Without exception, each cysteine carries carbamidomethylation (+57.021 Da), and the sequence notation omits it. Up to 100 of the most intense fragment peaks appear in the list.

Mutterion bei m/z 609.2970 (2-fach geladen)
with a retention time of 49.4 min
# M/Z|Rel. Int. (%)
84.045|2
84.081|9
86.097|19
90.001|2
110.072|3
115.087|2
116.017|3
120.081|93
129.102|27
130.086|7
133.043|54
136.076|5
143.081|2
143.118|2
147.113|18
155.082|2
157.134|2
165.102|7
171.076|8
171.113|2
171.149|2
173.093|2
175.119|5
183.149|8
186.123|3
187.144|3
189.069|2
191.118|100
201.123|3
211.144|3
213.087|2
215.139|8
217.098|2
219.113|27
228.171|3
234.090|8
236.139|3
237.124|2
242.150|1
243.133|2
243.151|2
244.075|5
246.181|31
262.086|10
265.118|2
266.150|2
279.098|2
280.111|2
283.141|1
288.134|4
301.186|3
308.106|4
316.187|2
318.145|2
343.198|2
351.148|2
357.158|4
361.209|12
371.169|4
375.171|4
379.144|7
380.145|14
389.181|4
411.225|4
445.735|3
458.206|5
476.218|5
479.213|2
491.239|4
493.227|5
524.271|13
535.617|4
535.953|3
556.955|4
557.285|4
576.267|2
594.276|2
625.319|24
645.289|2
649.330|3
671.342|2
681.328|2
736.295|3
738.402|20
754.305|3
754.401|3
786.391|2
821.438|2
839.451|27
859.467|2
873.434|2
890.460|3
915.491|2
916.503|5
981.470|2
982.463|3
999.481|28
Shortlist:
#1 AFCTLTYDVK (confidence 99%)
Modifications: only the fixed ones
Elemental formula: C55H84N12O17S
Monoisotopic mass: 1216.5798 Da
Precursor error: -0.3 ppm
Matched intensity: 80%
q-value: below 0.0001
Residues the ladder does not order: A1-F2
Annotated peaks:
m/z 191.12: a2
m/z 120.08: immonium F
m/z 133.04: immonium C(cam)
m/z 246.18: y2
m/z 999.48: y8
m/z 839.45: y7
m/z 219.11: b2
m/z 129.10: y1-H2O
m/z 625.32: y5
m/z 738.40: y6
m/z 86.10: immonium L/I
m/z 147.11: y1
m/z 380.15: internal TYD
m/z 524.27: y4
m/z 361.21: y3
m/z 262.09: internal CT
m/z 84.08: immonium K-NH3
m/z 215.14: internal TL
m/z 234.09: internal CT-CO
m/z 130.09: y1-NH3
m/z 379.14: b3
m/z 136.08: immonium Y
m/z 493.23: internal LTYD
m/z 244.08: internal CT-H2O
m/z 476.22: internal CTLT
m/z 357.16: internal CTL-H2O
m/z 375.17: internal CTL
m/z 411.23: y7-H2O++
m/z 491.24: y8-H2O++
m/z 308.11: internal FC
m/z 228.17: y2-H2O
m/z 982.46: y8-NH3
m/z 187.14: internal TL-CO
m/z 479.21: internal TYDV
m/z 279.10: internal YD
m/z 265.12: internal TY
m/z 316.19: internal TLT
m/z 981.47: y8-H2O
m/z 351.15: a3
m/z 821.44: y7-H2O
m/z 237.12: internal TY-CO
m/z 343.20: y3-H2O
m/z 280.11: internal FC-CO

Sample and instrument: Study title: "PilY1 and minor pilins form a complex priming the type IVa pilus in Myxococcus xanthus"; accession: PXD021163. Species: Myxococcus xanthus DK 1622. Recorded for this sample: strain: DK1622 derivative. Cleavage enzyme: trypsin. Instrument of acquisition: Q Exactive.